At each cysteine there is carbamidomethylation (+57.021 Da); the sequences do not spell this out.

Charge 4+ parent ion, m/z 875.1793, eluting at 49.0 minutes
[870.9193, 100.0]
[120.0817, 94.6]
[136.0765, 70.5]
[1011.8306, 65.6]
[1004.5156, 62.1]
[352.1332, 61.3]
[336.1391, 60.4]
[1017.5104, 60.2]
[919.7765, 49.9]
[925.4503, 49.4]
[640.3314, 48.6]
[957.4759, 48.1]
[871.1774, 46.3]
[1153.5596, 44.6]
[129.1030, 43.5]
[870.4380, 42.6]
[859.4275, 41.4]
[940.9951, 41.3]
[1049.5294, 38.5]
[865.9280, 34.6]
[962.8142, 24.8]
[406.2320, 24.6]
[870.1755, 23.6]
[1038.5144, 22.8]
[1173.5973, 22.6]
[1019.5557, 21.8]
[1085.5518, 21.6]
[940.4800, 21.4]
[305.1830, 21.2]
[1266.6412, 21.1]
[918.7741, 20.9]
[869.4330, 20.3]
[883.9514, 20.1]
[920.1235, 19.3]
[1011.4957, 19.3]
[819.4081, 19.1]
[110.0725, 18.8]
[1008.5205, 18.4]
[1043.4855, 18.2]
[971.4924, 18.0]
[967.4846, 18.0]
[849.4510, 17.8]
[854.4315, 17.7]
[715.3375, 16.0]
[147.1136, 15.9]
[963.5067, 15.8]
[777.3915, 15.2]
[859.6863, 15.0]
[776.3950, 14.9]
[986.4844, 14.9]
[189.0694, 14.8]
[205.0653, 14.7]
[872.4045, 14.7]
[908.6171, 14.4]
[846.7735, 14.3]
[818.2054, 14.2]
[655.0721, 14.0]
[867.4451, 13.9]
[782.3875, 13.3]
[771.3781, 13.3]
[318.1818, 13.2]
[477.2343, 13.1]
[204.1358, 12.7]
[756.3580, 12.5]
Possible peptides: {"M[Oxidation]GFLYLTFYGHTWQVQDKIDANNVAYTTGK": 0.99}
Mods: oxidation on M1; Formula: C161H233N39O47S; Theoretical neutral mass: 3496.6762 Da; Share of listed intensity explained: 56%; Measured neutral mass: 3496.688 Da; Residues whose order the peaks leave open: M1-G2, T7-Y9, G10-V15, Q16-K18, N22-V24, A25-Y26
Fragment matches: 147.1136: y1+, 204.1358: y2+, 305.1830: y3+, 406.2320: y4+, 640.3314: y6+, 967.4846: y9+, 1038.5144: y10+, 1153.5596: y11+, 1266.6412: y12+, 819.4081: y15++, 1173.5973: y21++, 919.7765: y24+++, 957.4759: y25+++, 1011.8306: y26+++, 1049.5294: y27+++, 205.0653: b2+, 352.1332: b3+, 782.3875: b19+++, 129.1030: y1-H2O+, 1017.5104: y18-NH3++, 715.3375: b12-H2O++, 872.4045: b14-H2O++, 1043.4855: b17-H2O++, 870.9193: prec-NH3++++, 318.1818: internal GFL, 110.0725: imm. H, 120.0817: imm. F, 136.0765: imm. Y, 871.1774: prec-NH3++++ 13C

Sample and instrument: Source organism: Homo sapiens. Enzyme: trypsin. Fragmentation method: HCD.